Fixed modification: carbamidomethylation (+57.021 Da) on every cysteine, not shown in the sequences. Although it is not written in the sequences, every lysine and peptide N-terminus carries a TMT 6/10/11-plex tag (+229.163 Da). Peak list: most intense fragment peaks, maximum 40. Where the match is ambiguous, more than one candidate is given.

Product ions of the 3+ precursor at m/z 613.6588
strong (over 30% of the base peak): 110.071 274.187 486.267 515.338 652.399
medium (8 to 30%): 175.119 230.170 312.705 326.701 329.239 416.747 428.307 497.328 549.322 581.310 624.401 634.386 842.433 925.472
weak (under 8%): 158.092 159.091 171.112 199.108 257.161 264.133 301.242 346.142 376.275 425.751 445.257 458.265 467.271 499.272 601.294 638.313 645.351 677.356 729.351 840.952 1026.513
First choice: VVSHPTM[Oxidation]LQDPDVR
Certainty: near certain, 99%
Runners-up: n/a
Elemental formula: C76[13C]4H132N21[15N]O25S | Source protein: Sorting nexin-1 (SNX1, A0A1L1S0C5) | Location: 241-254 | Observed mass: 1837.955 Da | Residues whose order the peaks leave open: P5-T6, P11-D12
Interpreted peaks: y1 = 175.119 | y2 = 274.187 | y4 = 486.267 | y5 = 601.294 | y6 = 729.351 | y7 = 842.433 | b1 = 329.239 | b2 = 428.307 | b3 = 515.338 | b4 = 652.399 | b4²⁺ = 326.701 | b6²⁺ = 425.751 | b7²⁺ = 499.272 | b10²⁺ = 677.356 | y1-NH3 = 158.092 | y2-NH3 = 257.161 | y8-CH4SO = 925.472 | b3-H2O = 497.328 | b4-H2O = 634.386 | b6-H2O²⁺ = 416.747 | a1 = 301.242 | a4 = 624.401 | int. PT-CO = 171.112 | int. PT = 199.108 | int. PTM[Oxidation] = 346.142 | immonium H = 110.071 | tag ion = 230.170

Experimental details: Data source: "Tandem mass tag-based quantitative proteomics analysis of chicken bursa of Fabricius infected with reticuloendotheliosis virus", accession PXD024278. Biological source: Gallus gallus. The sample: strain: specific-pathogen-free chicken; material: bursa of Fabricius; fraction: 8. The protease used was trypsin. Recorded with HCD fragmentation (instrument: Q Exactive Plus).